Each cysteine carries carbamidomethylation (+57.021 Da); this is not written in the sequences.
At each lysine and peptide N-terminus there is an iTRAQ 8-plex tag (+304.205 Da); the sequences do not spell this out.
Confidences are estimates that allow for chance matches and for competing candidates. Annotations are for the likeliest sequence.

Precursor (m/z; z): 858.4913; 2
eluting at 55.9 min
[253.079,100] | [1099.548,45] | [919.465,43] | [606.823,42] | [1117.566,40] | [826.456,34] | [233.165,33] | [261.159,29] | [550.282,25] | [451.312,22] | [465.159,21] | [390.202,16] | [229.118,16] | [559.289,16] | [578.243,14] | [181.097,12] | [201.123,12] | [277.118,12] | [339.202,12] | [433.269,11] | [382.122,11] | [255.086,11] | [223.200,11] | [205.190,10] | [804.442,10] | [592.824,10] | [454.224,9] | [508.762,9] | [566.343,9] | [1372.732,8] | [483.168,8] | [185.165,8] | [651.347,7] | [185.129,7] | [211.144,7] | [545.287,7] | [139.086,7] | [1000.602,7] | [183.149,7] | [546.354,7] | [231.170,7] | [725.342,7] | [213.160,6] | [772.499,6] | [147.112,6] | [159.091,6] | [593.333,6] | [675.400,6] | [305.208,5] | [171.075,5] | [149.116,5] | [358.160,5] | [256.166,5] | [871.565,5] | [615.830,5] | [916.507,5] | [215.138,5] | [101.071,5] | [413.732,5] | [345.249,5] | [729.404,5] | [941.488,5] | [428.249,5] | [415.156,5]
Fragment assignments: 231.170 is y2 | 433.269 is b1 | 546.354 is b2 | 675.400 is b3 | 804.442 is b4 | 919.465 is b5 | 1117.566 is b7 | 1372.732 is b10 | 213.160 is y2-H2O | 1099.548 is b7-H2O | 256.166 is internal IAA | 101.071 is imm(Q)
Assignment: QLEEDPTIAAIVL (99%)
Bonds covered: 8 of 12
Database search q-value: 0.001
Taxon: Penaeus vannamei
Residues the ladder does not order: P6-T7, I8-A10, V12-L13

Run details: Organism: Penaeus vannamei. Sample conditions: material: hepatopancreas; treatment: white spot syndrome virus infection; time: 12 h post infection. The digestion used trypsin. Measurements were performed with Q Exactive HF as the instrument.